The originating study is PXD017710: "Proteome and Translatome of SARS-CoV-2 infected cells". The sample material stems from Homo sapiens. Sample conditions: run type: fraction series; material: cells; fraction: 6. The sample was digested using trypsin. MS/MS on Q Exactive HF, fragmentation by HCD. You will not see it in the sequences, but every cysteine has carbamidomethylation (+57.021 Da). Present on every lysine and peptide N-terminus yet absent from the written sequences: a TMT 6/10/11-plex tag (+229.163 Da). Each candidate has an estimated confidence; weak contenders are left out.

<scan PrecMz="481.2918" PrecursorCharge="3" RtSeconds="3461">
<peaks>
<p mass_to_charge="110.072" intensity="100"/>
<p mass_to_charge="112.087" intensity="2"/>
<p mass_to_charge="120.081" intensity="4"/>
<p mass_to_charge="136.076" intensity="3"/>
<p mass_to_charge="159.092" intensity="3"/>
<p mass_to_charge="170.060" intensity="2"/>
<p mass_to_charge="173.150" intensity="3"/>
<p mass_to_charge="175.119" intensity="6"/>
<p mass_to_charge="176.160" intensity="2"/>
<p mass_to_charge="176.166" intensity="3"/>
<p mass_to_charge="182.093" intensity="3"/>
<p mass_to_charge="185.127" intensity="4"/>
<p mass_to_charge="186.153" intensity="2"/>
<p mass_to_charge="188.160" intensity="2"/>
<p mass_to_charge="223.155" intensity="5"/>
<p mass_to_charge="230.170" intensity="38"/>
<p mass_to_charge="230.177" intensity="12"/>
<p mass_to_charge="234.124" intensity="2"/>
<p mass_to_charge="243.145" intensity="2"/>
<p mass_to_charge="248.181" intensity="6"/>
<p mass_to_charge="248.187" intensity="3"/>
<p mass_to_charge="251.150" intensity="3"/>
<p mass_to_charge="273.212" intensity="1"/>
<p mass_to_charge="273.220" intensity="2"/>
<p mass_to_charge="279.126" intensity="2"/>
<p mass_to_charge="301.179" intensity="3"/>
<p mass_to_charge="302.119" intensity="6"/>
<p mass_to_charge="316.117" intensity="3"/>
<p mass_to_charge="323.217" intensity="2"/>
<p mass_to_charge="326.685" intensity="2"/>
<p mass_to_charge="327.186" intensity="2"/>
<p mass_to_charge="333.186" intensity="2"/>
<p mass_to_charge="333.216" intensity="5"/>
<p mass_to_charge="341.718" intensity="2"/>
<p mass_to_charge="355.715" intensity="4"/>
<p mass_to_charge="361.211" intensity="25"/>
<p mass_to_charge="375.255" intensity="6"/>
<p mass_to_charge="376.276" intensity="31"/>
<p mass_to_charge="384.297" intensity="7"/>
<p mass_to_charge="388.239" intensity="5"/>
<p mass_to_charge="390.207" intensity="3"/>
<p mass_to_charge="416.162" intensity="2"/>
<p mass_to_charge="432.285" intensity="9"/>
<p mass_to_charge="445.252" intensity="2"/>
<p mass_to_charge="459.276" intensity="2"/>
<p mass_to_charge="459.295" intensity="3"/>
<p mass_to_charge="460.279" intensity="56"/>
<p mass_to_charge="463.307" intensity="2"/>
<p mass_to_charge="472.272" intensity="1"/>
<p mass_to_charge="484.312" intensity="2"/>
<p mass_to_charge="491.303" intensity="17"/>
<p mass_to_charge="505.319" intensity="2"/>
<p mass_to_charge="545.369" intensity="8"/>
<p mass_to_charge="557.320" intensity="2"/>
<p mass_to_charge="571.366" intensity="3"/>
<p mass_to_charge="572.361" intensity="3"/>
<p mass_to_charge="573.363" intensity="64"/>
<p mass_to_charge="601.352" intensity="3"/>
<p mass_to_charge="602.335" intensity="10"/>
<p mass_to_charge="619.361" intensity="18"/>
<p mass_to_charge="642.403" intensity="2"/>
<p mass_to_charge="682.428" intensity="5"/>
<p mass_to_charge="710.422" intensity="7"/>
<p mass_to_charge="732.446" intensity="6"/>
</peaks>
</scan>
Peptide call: MVLHIQDK, 99%
PTMs: only the fixed ones
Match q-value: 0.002
Source protein: tRNA wybutosine-synthesizing protein 5 (TYW5, A2RUC4)
Position in protein: 301-308
Taxon: Homo sapiens
Order not shown by the fragments: none
Annotation:
110.072 → imm(H)
223.155 → internal-LH-CO
230.170 → tag ion
251.150 → internal-LH
301.179 → y3-H2O++
333.216 → a1
355.715 → b4++
361.211 → b1
376.276 → y1
432.285 → a2
460.279 → b2
491.303 → y2
545.369 → a3
573.363 → b3
601.352 → y3-H2O
602.335 → y3-NH3
619.361 → y3
682.428 → a4
710.422 → b4
732.446 → y4